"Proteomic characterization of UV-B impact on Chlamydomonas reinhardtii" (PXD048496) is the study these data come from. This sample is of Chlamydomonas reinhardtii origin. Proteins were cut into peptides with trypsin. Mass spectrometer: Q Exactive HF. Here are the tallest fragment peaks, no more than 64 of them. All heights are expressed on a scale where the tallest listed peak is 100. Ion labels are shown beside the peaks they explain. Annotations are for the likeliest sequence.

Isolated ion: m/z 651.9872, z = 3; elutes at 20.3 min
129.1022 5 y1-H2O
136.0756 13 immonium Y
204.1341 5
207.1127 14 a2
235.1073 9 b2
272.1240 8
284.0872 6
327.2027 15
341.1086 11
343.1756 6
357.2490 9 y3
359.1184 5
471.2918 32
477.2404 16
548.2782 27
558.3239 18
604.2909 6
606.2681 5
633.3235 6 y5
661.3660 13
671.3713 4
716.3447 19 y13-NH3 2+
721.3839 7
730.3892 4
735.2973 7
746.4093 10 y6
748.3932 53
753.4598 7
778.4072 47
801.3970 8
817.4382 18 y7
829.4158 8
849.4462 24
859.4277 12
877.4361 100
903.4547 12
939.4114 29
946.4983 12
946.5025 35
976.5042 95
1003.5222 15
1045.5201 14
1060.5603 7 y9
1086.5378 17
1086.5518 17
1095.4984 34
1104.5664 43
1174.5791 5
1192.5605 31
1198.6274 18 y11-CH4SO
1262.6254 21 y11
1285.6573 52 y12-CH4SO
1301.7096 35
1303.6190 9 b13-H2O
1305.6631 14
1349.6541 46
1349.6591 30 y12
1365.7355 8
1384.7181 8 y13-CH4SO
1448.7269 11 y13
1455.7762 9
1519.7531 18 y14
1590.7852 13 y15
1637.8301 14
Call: YAEAAVSSDDKALM[Oxidation]EPLK 99%
Modifications: oxidation on M14; Error: -0.2 ppm; Share of listed intensity explained: 24%; Cleavages seen: 11 of 17; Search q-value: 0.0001; Source protein: 30S ribosomal protein 3, chloroplastic (CHLRE_02g083950v5, A8I8A3); Location: 151-168; Protein's organism: Chlamydomonas reinhardtii; Precursor neutral mass: 1952.940 Da; Order not shown by the fragments: Y1-A2, S8-D9, D10-K11, M14-E15, P16-K18